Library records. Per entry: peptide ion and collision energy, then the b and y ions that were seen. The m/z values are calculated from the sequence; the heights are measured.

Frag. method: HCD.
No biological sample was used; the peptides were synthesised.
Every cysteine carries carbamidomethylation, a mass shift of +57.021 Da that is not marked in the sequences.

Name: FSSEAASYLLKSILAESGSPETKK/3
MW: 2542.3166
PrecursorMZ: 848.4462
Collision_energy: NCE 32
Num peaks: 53
147.113 9 y(1)
235.108 67 b(2)
275.208 16 y(2)
301.679 1 y(5)++
322.140 17 b(3)
345.195 1 y(6)++
373.706 2 y(7)++
376.255 31 y(3)
417.222 14 y(8)++
451.182 13 b(4)
481.743 8 y(9)++
505.298 2 y(4)
517.262 16 y(10)++
522.219 14 b(5)
573.804 12 y(11)++
593.257 6 b(6)
599.311 1 b(11)++
602.351 70 y(5)
630.346 7 y(12)++
642.827 7 b(12)++
673.862 6 y(13)++
680.289 3 b(7)
689.383 21 y(6)
699.369 3 b(13)++
737.909 27 y(14)++
746.404 54 y(7)
755.911 1 b(14)++
794.451 20 y(15)++
833.436 86 y(8)
843.352 3 b(8)
850.993 19 y(16)++
932.525 24 y(17)++
956.436 5 b(9)
962.479 63 y(9)
976.041 51 y(18)++
1011.560 70 y(19)++
1033.516 100 y(10)
1047.078 54 y(20)++
1069.520 6 b(10)
1111.599 23 y(21)++
1146.600 83 y(11)
1155.115 68 y(22)++
1197.615 2 b(11)
1198.631 37 y(23)++
1199.113 40 b(23)++
1259.684 17 y(12)
1284.647 12 b(12)
1346.716 52 y(13)
1397.731 5 b(13)
1474.811 21 y(14)
1510.815 2 b(14)
1587.895 8 y(15)
1700.979 4 y(16)

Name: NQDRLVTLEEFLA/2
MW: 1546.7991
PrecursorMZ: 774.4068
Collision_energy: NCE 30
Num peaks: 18
203.139 33 y(2)
243.109 6 b(2)
350.207 6 y(3)
414.222 9 b(7)++
470.764 12 b(8)++
479.250 2 y(4)
514.237 5 b(4)
535.285 70 b(9)++
599.807 55 b(10)++
627.321 8 b(5)
673.341 6 b(11)++
726.389 57 b(6)
827.437 33 b(7)
940.521 38 b(8)
1069.564 39 b(9)
1198.606 100 b(10)
1305.705 2 y(11)
1345.675 42 b(11)

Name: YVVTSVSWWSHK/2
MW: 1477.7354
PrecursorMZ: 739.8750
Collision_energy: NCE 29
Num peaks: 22
147.113 8 y(1)
263.139 100 b(2)
284.172 13 y(2)
362.207 14 b(3)
371.204 20 y(3)
463.255 6 b(4)
465.235 2 y(7)++
508.751 5 y(8)++
550.287 4 b(5)
557.283 19 y(4)
559.275 15 y(9)++
608.809 27 y(10)++
649.356 2 b(6)
658.343 6 y(11)++
743.362 16 y(5)
830.394 49 y(6)
922.467 5 b(8)
929.463 23 y(7)
1016.495 42 y(8)
1108.546 7 b(9)
1117.542 76 y(9)
1216.611 69 y(10)

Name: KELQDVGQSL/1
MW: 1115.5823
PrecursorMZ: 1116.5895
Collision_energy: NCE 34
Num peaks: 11
258.145 19 b(2)
371.229 19 b(3)
499.287 32 b(4)
503.282 10 y(5)
614.314 100 b(5)
713.383 69 b(6)
746.368 5 y(7)
770.404 21 b(7)
859.452 6 y(8)
898.463 31 b(8)
985.495 13 b(9)

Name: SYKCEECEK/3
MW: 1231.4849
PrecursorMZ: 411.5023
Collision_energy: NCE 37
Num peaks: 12
147.113 66 y(1)
251.103 7 b(2)
276.155 34 y(2)
379.198 3 b(3)
436.186 97 y(3)
491.702 25 y(7)++
539.228 12 b(4)
565.229 44 y(4)
668.271 3 b(5)
694.271 30 y(5)
854.302 100 y(6)
982.397 6 y(7)

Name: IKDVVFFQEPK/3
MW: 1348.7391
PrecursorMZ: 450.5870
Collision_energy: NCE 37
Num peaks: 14
147.113 19 y(1)
187.108 9 y(3)++
242.186 6 b(2)
244.166 100 y(2)
324.671 2 y(5)++
357.213 17 b(3)
373.208 7 y(3)
425.247 2 b(7)++
456.282 17 b(4)
501.267 16 y(4)
555.350 7 b(5)
648.335 29 y(5)
702.419 2 b(6)
795.404 13 y(6)

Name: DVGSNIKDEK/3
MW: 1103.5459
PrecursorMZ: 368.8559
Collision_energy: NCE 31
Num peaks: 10
147.113 53 y(1)
215.103 24 b(2)
276.155 100 y(2)
373.706 18 y(6)++
391.182 68 y(3)
417.222 21 y(7)++
445.733 53 y(8)++
519.277 73 y(4)
632.361 50 y(5)
746.404 27 y(6)

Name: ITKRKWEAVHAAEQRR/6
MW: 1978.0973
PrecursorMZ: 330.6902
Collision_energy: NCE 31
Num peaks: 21
166.114 3 y(2)++
175.119 28 y(1)
230.143 38 y(3)++
289.823 26 y(7)+++
294.664 5 y(4)++
322.846 3 y(8)+++
330.183 42 y(5)++
331.220 3 y(2)
346.525 2 y(9)+++
365.701 100 y(6)++
434.231 49 y(7)++
459.279 2 y(3)
483.765 10 y(8)++
507.298 1 b(8)++
519.284 11 y(9)++
546.297 3 y(13)+++
583.805 6 y(10)++
588.321 1 y(4)
659.358 2 y(5)
676.845 1 y(11)++
730.395 2 y(6)

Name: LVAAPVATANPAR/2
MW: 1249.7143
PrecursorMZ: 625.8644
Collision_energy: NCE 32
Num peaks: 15
175.119 2 y(1)
213.160 32 b(2)
284.197 43 b(3)
343.209 3 y(3)
355.234 6 b(4)
448.751 20 y(9)++
457.252 3 y(4)
484.270 3 y(10)++
528.289 5 y(5)
629.337 12 y(6)
700.374 25 y(7)
799.442 8 y(8)
896.495 100 y(9)
967.532 10 y(10)
1038.569 30 y(11)

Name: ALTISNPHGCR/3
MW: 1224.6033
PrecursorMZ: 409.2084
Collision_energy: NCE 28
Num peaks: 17
175.119 8 y(1)
185.128 44 b(2)
265.119 17 y(4)++
286.176 7 b(3)
313.645 52 y(5)++
335.150 1 y(2)
370.666 11 y(6)++
392.171 34 y(3)
414.182 100 y(7)++
470.725 46 y(8)++
521.248 96 y(9)++
529.230 16 y(4)
577.790 4 y(10)++
626.283 83 y(5)
740.326 19 y(6)
827.358 92 y(7)
940.442 4 y(8)

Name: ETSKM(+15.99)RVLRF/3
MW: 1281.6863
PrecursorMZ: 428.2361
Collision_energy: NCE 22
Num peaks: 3
419.242 17 y(6)++
526.805 100 y(8)++
577.329 33 y(9)++

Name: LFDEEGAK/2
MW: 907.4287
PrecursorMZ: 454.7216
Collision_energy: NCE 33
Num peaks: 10
147.113 22 y(1)
218.150 12 y(2)
261.160 6 b(2)
275.171 45 y(3)
376.187 2 b(3)
398.180 2 y(7)++
404.214 27 y(4)
533.257 28 y(5)
648.284 100 y(6)
795.352 67 y(7)